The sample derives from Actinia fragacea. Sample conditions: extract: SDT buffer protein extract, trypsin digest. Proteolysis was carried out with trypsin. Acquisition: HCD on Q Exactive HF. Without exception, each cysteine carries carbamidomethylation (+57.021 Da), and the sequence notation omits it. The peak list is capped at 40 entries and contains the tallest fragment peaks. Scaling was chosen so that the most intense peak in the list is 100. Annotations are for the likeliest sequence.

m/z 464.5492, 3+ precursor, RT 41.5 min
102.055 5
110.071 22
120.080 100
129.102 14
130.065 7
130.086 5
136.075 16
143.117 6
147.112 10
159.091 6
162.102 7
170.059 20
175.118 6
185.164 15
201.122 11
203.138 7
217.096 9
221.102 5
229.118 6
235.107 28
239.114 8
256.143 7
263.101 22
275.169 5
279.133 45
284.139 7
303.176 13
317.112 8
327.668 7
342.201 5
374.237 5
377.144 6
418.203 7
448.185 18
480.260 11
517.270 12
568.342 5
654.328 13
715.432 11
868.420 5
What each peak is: y1 175.118 | y3 303.176 | y4 418.203 | y5 517.270 | y6 654.328 | y6^2 327.668 | y8 868.420 | b2 263.101 | a2 235.107 | internal DFN 377.144 | Imm-H 110.071 | Imm-F 120.080
Candidate peptides:
1. FDFNDVHVDGAR, near certain, 99%
Formula: C61H86N18O20
Calculated mass: 1390.6266 Da
Error: -0.6 ppm
Backbone bonds with an ion: 7 of 11
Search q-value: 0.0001